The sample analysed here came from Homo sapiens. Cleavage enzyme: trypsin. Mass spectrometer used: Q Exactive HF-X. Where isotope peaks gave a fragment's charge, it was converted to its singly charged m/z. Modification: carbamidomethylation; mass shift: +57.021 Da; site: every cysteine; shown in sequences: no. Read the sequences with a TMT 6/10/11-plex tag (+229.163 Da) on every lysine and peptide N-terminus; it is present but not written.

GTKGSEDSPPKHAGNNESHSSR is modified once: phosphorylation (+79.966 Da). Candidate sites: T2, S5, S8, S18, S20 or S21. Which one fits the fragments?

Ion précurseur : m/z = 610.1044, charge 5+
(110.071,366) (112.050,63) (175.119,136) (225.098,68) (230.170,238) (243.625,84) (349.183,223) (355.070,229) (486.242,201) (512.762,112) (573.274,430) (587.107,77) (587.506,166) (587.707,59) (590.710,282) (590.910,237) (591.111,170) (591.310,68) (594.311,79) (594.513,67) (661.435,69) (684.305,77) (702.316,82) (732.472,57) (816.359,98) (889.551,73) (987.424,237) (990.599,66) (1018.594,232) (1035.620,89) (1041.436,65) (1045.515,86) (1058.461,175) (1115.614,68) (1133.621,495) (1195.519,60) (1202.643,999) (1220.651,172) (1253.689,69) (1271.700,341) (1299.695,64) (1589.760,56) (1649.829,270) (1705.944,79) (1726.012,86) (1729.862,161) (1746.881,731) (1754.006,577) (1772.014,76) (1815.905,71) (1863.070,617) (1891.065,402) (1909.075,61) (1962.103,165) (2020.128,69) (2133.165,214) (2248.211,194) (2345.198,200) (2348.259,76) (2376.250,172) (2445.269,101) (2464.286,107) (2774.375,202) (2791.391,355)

Evidence: b5 at 889.551, b6 at 1018.594 and b7 at 1133.621. Fits S8. Does not fit S5. What is seen for b5 at 889.551, b6 at 1018.594 and b7 at 1133.621 fits S8 and does not fit T2. y5 at 573.274, y13 at 1649.829 and y14 at 1746.881 can be matched with the modification on S8, but not with it on S18. Modification site S8, peptide GTKGSEDS[Phospho]PPKHAGNNESHSSR.

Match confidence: secure, 99%
Ions assigned: 110.071 is H immonium; 175.119 is y1; 225.098 is SH internal; 230.170 is tag ion; 243.625 is y4++; 349.183 is y3; 486.242 is y4; 573.274 is y5; 684.305 is y6-H2O; 702.316 is y6; 816.359 is y7; 889.551 is b5; 987.424 is y9; 990.599 is a6; 1018.594 is b6; 1041.436 is y10-NH3; 1058.461 is y10; 1115.614 is b7-H2O; 1133.621 is b7; 1195.519 is y11; 1202.643 is b8-H3PO4; 1299.695 is b9-H3PO4; 1649.829 is y13; 1729.862 is y14-NH3; 1746.881 is y14; 1754.006 is b11-H3PO4; 1815.905 is y15-H3PO4; 1891.065 is b12-H3PO4; 1962.103 is b13-H3PO4; 2133.165 is b15-H3PO4; 2345.198 is b16; 2376.250 is b17-H3PO4